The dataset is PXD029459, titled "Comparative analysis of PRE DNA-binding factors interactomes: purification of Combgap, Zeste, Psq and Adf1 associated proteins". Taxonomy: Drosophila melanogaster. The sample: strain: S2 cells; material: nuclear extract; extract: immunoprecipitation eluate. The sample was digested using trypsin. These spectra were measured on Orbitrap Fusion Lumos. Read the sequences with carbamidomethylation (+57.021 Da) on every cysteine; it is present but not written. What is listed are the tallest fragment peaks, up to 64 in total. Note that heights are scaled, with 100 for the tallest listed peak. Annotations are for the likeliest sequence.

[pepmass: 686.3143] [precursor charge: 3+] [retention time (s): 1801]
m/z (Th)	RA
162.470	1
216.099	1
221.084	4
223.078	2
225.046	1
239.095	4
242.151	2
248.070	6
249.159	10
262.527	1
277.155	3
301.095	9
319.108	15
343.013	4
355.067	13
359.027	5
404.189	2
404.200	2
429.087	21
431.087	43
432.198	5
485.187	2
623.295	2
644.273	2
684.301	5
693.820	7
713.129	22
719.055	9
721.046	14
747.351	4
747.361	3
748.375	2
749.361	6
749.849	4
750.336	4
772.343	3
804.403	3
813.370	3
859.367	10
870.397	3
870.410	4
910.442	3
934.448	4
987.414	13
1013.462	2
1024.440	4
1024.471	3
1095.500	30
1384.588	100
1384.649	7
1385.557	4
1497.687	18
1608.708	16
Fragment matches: y8 = 987.414, y11^2 = 644.273, y12 = 1384.588, y13 = 1497.687, y13^2 = 749.361, y14^2 = 813.370, b2 = 248.070, b3 = 319.108, b4 = 432.198, y12-NH3^2 = 684.301, y14-NH3 = 1608.708, b3-H2O = 301.095, internal QS = 216.099, internal LQ = 242.151
Suggested sequence: CSALQLPSNVQSECHNGR (probable)
Modified residues: only the fixed ones
Formula: C81H133N29O30S2
Calculated mass: 2055.9215 Da
Explained intensity: 43%
Bond coverage: 7 of 17
Measured neutral mass: 2055.921 Da